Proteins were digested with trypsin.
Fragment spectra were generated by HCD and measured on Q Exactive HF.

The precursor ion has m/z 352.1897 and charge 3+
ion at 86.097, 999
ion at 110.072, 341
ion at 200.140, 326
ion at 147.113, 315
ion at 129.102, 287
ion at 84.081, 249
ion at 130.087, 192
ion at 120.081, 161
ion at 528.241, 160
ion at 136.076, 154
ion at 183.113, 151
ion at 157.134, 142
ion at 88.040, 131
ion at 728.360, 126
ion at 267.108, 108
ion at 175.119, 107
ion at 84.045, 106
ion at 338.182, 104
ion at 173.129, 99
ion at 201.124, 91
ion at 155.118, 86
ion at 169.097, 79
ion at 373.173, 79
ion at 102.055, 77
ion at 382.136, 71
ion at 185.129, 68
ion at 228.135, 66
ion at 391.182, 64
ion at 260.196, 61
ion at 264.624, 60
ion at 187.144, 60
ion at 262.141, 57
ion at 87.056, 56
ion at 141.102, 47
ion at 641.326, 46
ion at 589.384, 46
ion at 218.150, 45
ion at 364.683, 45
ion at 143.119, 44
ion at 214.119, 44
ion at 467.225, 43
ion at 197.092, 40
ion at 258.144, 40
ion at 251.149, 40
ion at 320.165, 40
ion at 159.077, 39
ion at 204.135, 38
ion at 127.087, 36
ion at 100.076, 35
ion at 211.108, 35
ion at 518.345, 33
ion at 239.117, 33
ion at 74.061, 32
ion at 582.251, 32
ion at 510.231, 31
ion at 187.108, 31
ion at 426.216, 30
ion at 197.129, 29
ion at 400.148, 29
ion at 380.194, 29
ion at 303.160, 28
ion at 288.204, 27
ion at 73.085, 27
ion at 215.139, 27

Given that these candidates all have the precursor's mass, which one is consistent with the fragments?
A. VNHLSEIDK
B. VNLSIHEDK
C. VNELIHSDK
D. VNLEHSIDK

B, that is, VNLSIHEDK. Compare the matched b and y ions: 4 for A, 10 for B, 4 for C and 6 for D.

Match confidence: firm
Fragment annotation:
m/z 86.097: immonium L/I
m/z 110.072: immonium H
m/z 200.140: int NL-CO
m/z 147.113: y1+
m/z 129.102: y1-H2O+
m/z 84.081: immonium K-NH3
m/z 130.087: y1-NH3+
m/z 528.241: y4+
m/z 183.113: int LS-H2O
m/z 88.040: immonium D
m/z 728.360: y6+
m/z 267.108: int HE
m/z 84.045: immonium E-H2O
m/z 338.182: int SIH
m/z 173.129: int LS-CO
m/z 201.124: int LS
m/z 373.173: y3-H2O+
m/z 102.055: immonium E
m/z 382.136: int HED
m/z 228.135: int NL
m/z 391.182: y3+
m/z 264.624: y4++
m/z 262.141: y2+
m/z 87.056: immonium N
m/z 641.326: y5+
m/z 364.683: y6++
m/z 214.119: b2+
m/z 467.225: int SIHE
m/z 197.092: b2-NH3+
m/z 251.149: int IH
m/z 239.117: int HE-CO
m/z 74.061: y1++
m/z 510.231: y4-H2O+
m/z 380.194: int IHE